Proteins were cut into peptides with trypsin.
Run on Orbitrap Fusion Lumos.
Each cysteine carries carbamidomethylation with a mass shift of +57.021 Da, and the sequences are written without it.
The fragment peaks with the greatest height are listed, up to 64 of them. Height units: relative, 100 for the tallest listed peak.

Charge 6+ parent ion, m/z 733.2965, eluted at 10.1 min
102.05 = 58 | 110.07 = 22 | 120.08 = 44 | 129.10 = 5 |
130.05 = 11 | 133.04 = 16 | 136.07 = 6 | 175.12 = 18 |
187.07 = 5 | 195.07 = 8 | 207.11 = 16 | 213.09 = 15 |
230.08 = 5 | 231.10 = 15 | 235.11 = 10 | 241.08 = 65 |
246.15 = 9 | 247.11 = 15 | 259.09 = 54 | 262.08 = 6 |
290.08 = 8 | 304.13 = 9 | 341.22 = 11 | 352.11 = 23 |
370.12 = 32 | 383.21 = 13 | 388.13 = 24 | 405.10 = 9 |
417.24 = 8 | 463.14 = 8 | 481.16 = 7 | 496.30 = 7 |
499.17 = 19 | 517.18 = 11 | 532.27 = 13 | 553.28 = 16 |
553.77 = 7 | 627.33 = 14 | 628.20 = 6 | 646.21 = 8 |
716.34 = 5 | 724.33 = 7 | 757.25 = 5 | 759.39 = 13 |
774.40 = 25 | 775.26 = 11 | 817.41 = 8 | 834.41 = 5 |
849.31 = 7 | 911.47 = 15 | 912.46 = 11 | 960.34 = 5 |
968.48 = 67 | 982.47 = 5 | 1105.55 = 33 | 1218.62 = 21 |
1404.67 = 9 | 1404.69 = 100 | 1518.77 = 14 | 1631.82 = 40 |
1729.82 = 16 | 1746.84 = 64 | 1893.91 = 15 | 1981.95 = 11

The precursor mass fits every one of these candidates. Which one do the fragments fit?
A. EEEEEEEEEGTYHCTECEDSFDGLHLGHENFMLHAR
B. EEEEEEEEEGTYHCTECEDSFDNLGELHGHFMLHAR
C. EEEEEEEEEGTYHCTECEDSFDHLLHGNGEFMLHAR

Pick B, EEEEEEEEEGTYHCTECEDSFDNLGELHGHFMLHAR. Matched b and y ions by option: 14 for A, 21 for B and 14 for C.

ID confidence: 99%
Fragment assignments: y1 +R at 175.12 | y2 +A at 246.15 | y3 +H at 383.21 | y4 +L at 496.30 | y5 +M at 627.33 | y6 +F at 774.40 | y7 +H at 911.47 | y8 +G at 968.48 | y9 +H at 1105.55 | y9²⁺ at 553.28 | y10 +L at 1218.62 | y12 +GE at 1404.69 | y13²⁺ +L at 759.39 | y14 +N at 1631.82 | y15 +D at 1746.84 | y16 +F at 1893.91 | b2 +EE at 259.09 | b3 +E at 388.13 | b4 +E at 517.18 | b5 +E at 646.21 | b6 +E at 775.26 | y15-NH3 at 1729.82 | y17-NH3²⁺ at 982.47 | b2-H2O at 241.08 | b3-H2O at 370.12 | b4-H2O at 499.17 | b5-H2O at 628.20 | b6-H2O at 757.25 | a1 at 102.05 | a2 at 231.10 | int EG at 187.07 | int SF-CO at 207.11 | int DN at 230.08 | int SF at 235.11 | int CT at 262.08 | int EC at 290.08 | int CED at 405.10 | imm H at 110.07 | imm F at 120.08 | imm C(cam) at 133.04 | imm Y at 136.07